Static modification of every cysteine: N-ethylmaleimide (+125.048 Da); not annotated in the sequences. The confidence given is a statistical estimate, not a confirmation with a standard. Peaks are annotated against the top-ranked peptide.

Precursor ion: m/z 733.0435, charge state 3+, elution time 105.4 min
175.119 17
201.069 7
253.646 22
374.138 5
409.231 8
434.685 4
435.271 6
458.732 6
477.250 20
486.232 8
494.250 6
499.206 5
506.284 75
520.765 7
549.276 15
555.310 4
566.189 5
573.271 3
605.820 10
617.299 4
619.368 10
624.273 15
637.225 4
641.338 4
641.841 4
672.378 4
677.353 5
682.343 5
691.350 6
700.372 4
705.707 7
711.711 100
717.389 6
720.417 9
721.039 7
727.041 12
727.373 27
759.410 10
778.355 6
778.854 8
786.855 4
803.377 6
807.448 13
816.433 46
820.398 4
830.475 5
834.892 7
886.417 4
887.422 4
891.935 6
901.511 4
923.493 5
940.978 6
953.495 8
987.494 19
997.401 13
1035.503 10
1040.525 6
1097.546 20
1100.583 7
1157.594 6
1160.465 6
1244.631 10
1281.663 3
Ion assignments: y1 at 175.119, b8^2 at 458.732, y9^2 at 477.250, b4 at 486.232, b9^2 at 494.250, y10^2 at 520.765, y11^2 at 549.276, y12^2 at 605.820, y13^2 at 641.338, y13^2 isotope at 641.841, y6 at 672.378, b13-18^2 at 682.343, b13^2 at 691.350, parent-64^3 at 711.711, y15-18^2 at 717.389, parent-18^3 at 727.041, parent-17^3 at 727.373, y7 at 759.410, b7 at 803.377, y8 at 816.433, b16^2 at 820.398, b9-64 at 923.493, b18^2 at 940.978, y9 at 953.495, b9 at 987.494, y10 at 1040.525, y11 at 1097.546, b10 at 1100.583, b11 at 1157.594, b12 at 1244.631, y13 at 1281.663
Leading candidate: VRDDLM(ox)GLAIGSHGSNIQAAR (confidence 99%)
Modified residues: oxidation on M6; Monoisotopic mass: 2196.1069 Da; Error: +0.8 ppm; Explained intensity: 58%; Source protein: Fragile X messenger ribonucleoprotein 1 homolog (Fmr1, Q9NFU0); Residues: 228-248; Protein's organism: Drosophila melanogaster; Neutral mass: 2196.109 Da

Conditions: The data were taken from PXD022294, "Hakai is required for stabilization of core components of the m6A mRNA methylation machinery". Sample: Drosophila melanogaster. Recorded for this sample: strain: S2R+; material: cells; genotype: control knockdown (lacZ dsRNA). Digestion: trypsin. Mass spectrometer Q Exactive Plus, fragmentation HCD.